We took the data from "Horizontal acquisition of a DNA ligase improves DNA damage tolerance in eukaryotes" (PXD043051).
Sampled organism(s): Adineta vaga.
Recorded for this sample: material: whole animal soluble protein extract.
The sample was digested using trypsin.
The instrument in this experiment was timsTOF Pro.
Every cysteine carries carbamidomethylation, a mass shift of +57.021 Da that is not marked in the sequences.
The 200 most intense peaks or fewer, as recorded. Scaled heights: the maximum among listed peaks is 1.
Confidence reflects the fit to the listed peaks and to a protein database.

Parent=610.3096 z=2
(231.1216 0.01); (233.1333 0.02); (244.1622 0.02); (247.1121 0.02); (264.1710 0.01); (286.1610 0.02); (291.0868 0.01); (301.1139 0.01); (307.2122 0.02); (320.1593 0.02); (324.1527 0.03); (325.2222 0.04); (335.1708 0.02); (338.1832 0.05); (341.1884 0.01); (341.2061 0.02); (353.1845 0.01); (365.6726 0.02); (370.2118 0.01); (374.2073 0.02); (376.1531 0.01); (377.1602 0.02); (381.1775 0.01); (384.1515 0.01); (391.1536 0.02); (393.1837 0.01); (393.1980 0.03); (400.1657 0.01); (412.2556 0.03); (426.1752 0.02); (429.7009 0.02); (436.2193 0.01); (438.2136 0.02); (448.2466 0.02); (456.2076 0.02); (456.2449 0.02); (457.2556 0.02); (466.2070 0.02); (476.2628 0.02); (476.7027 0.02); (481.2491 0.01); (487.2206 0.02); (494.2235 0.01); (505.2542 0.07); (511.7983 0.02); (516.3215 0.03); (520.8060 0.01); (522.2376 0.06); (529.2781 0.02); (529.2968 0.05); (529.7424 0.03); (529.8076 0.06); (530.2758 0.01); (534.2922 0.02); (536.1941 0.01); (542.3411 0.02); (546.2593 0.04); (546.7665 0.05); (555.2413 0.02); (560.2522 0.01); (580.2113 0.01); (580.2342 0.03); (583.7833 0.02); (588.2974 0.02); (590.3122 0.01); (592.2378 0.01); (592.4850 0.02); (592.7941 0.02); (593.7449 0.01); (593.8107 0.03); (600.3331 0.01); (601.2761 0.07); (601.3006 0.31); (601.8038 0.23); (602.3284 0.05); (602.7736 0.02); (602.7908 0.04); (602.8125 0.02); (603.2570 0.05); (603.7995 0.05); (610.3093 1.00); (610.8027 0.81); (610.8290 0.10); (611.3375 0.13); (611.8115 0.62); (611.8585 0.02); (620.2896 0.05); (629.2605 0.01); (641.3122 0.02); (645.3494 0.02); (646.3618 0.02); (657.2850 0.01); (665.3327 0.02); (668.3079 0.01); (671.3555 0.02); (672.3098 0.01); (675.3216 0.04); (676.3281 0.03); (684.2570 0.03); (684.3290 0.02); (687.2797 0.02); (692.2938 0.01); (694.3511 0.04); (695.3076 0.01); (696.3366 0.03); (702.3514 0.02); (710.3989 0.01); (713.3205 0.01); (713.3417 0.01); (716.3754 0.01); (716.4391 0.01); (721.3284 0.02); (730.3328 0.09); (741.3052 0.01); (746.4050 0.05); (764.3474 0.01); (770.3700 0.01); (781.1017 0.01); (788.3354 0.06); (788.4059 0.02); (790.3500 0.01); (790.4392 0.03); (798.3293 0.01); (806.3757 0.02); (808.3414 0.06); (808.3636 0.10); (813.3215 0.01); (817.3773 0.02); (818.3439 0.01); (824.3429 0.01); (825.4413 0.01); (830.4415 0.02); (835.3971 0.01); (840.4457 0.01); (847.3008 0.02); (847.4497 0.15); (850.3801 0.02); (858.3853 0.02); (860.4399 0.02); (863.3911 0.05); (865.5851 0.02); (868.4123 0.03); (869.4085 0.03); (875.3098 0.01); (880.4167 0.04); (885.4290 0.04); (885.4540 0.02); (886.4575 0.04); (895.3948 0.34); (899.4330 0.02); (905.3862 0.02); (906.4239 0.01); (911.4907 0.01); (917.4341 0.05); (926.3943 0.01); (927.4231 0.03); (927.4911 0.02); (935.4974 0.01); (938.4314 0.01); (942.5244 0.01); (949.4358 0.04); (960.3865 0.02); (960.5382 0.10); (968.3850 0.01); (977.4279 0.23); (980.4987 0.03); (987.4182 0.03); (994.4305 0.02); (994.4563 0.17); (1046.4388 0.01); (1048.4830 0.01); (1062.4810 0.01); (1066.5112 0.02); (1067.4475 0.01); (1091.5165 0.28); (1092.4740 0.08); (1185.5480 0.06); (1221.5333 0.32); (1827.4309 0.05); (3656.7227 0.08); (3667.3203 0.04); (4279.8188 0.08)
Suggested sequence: KPVSSTDAMQR (99%)
Modifications: none
Elemental formula: C49H86N16O18S
Monoisotopic mass: 1218.6027 Da
Matched intensity: 34%
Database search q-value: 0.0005
Precursor neutral mass: 1218.605 Da
Order not fixed by the main ion series: A8-M9, Q10-R11
Ion assignments: 505.2542 is y4 | 620.2896 is y5 +D | 721.3284 is y6 +T | 808.3636 is y7 +S | 895.3948 is y8 +S | 994.4563 is y9 +V | 1091.5165 is y10 +P | 546.2593 is y10++ | 325.2222 is b3 +KPV | 412.2556 is b4 +S | 600.3331 is b6 +ST | 917.4341 is b9 +DAM | 603.2570 is y5-NH3 | 790.3500 is y7-H2O | 977.4279 is y9-NH3 | 307.2122 is b3-H2O | 899.4330 is b9-H2O | 601.3006 is parent-H2O++ | 610.3093 is parent++ | 601.8038 is parent-H2O++ 13C